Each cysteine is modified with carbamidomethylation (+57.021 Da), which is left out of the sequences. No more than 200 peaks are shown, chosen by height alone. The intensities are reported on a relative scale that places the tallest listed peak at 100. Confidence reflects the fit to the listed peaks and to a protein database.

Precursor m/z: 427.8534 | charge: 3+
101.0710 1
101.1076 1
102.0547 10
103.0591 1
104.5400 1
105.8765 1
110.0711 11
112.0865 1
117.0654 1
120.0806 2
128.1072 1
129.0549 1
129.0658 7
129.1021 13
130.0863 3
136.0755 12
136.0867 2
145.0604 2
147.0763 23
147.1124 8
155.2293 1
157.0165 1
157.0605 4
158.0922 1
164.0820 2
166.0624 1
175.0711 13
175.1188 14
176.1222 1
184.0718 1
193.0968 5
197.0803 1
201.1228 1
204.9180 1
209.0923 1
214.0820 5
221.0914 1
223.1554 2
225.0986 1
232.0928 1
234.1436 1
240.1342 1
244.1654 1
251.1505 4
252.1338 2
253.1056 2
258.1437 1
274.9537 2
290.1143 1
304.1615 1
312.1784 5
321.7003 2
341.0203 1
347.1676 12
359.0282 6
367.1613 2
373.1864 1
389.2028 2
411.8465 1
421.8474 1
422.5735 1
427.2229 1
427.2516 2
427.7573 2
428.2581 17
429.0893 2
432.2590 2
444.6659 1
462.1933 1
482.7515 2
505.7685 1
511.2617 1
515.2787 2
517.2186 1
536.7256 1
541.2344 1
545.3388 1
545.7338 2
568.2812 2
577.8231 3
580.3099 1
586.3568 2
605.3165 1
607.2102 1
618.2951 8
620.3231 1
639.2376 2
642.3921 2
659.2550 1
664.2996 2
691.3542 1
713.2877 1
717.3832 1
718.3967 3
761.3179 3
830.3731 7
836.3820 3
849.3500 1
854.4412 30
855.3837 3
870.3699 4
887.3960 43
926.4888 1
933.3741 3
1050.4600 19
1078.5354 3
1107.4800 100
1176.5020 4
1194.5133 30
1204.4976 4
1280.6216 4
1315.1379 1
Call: SSGYGPDRN[Deamidated]GDR (secure, 99%)
PTMs: deamidation on N9
Chemical formula: C50H76N18O22
Calculated mass: 1280.5382 Da
Intensity explained: 59%
Bonds covered: 10 of 11
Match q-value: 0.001
Neutral mass: 1280.538 Da
Marked peaks: 1107.48: y10; 887.40: y8; 1194.51: y11; 147.08: a2; 1050.46: y9; 175.12: y1; 175.07: b2; 347.17: y3; 136.08: imm Y; 618.30: y5; 830.37: y7; 214.08: b3-H2O; 193.10: int. GY-CO; 870.37: y8-NH3; 157.06: b2-H2O; 1176.50: y11-H2O; 145.06: int. SG; 545.73: y10-NH3 2+; 367.16: y6 2+; 421.85: prec-H2O 3+; 112.09: imm R-NH3; 462.19: y4; 517.22: y9-NH3 2+; 176.12: y1 isotope; 158.09: y1-NH3; 541.23: int. PDRN[Deamidated]G; 232.09: b3; 117.07: int. SG-CO; 221.09: int. GY

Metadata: This one is from Nicotiana benthamiana. Sample details: material: leaf nuclear fractions and isolated Cajal bodies; extract: fluorescence-activated sorted nuclei and particles, crosslink reversed; method: label-free, Orbitrap Exploris 480, top20 HCD; pooled peak list. The digest was prepared with trypsin. Fragments with a clear isotope pattern were recalculated as singly charged ions.